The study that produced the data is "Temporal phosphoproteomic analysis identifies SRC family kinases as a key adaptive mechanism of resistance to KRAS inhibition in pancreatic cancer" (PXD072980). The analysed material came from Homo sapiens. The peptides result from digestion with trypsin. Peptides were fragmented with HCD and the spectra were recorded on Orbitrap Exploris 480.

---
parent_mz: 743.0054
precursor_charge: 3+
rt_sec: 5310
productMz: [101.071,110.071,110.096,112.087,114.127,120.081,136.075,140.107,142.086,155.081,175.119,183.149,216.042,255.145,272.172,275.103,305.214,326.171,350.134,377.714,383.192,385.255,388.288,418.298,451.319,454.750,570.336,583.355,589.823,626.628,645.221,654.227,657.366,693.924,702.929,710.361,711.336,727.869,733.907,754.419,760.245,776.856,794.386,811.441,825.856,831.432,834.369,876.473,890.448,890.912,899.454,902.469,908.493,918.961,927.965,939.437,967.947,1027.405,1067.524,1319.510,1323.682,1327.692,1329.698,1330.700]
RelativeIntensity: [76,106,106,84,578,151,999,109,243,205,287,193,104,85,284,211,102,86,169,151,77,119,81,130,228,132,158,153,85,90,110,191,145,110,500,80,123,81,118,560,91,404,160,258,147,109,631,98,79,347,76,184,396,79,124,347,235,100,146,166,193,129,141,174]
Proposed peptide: [Acetyl]-SYGPLDMY[Phospho]RNPGPSGPQLR (confident)
Modifications: acetylation on the N-terminus and phosphorylation on Y8
Chemical formula: C94H144N27O32PS
Theoretical neutral mass: 2225.9929 Da
Precursor mass error: +0.7 ppm
Share of listed intensity explained: 55%
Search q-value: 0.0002
Observed mass: 2225.994 Da
Order not shown by the fragments: S1-Y2, R9-N10, G15-L18
Ions assigned:
ion	m/z
y1	175.119
y5	570.336
y6	657.366
y7	754.419
y7²⁺	377.714
y8	811.441
y9	908.493
y9²⁺	454.750
y11²⁺	589.823
y12²⁺	711.336
y13²⁺	776.856
y14²⁺	834.369
y15²⁺	890.912
y16²⁺	939.437
y16³⁺	626.628
y17²⁺	967.947
b3	350.134
b10	1319.510
y14-NH3²⁺	825.856
b2-H2O	275.103
int. GP	155.081
int. PLD	326.171
int. GPLD	383.192
int. MY[Phospho]RN	645.221
Imm-Q	101.071
Imm-R-NH3	112.087
Imm-Y	136.075
Imm-Y(ph)	216.042